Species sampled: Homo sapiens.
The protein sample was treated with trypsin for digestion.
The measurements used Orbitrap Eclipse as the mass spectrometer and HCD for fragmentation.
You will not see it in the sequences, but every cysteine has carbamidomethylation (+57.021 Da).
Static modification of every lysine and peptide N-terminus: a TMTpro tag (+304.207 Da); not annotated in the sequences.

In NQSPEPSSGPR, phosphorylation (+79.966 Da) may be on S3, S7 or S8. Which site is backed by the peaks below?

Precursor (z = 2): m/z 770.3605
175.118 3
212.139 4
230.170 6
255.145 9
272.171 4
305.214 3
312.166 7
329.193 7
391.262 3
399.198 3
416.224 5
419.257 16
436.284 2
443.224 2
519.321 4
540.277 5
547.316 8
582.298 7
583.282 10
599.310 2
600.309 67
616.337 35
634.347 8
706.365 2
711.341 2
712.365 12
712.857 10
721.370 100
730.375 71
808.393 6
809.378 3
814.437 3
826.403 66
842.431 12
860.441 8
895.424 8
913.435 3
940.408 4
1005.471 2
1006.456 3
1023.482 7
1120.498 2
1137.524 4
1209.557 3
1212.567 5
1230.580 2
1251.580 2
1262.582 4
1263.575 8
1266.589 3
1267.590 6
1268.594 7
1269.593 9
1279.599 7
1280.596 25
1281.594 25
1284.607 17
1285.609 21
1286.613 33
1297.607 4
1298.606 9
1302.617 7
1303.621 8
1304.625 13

Take y6 at 600.309, y8 at 826.403 and b5 at 940.408: this evidence fits S3 and not S7. Ion evidence (y4 at 416.224, y6 at 600.309 and y8 at 826.403) fits S3, not S8. The modification is placed on S3, which gives NQS(ph)PEPSSGPR.

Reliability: almost certain
Annotated peaks: [(175.118, "y1"), (272.171, "y2"), (329.193, "y3"), (416.224, "y4"), (600.309, "y6"), (826.403, "y8"), (419.257, "b1"), (547.316, "b2"), (940.408, "b5"), (255.145, "y2-17"), (312.166, "y3-17"), (399.198, "y4-17"), (582.298, "y6-18"), (583.282, "y6-17"), (711.341, "y7-18"), (808.393, "y8-18"), (809.378, "y8-17"), (895.424, "y9-98"), (1023.482, "y10-98"), (616.337, "b3-98"), (842.431, "b5-98"), (391.262, "a1"), (519.321, "a2"), (721.370, "parent-98^2"), (305.214, "cleaved tag")]